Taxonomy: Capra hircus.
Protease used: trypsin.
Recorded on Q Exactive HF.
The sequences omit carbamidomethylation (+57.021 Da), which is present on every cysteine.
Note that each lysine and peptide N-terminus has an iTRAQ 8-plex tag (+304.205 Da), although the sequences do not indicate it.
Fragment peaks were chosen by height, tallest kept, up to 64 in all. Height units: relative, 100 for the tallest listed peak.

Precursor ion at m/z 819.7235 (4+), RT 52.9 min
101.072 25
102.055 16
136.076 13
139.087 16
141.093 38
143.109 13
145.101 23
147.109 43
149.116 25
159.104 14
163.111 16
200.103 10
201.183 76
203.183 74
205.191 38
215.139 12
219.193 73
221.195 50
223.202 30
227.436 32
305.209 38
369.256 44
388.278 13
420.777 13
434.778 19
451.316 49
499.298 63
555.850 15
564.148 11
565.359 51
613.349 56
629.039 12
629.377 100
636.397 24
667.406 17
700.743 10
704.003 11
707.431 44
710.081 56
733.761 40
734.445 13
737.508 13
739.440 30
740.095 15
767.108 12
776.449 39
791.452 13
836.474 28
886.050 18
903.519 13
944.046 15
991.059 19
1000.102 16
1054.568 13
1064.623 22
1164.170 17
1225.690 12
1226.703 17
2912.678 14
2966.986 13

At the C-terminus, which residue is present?
Lysine (K)

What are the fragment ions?
imm(Q): 101.072
imm(E): 102.055
internal-AQ: 200.103
tag ion: 305.209
b_1 2+: 369.256
b_2 2+: 434.778
y_1: 451.316
b_3 2+: 499.298
y_2: 565.359
b_5 2+: 613.349
b_8 3+: 629.377
y_3: 636.397
y_4: 707.431
b_10 3+: 710.081
b_11 3+: 733.761
b_1: 737.508
b_12 3+: 776.449
y_5: 836.474
b_7 2+: 886.050
b_9 2+: 1000.102
b_10 2+: 1064.623
b_12 2+: 1164.170
b_5: 1225.690
b_5 13C: 1226.703

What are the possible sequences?
KMEIDLKDLEAQIEAANK [high]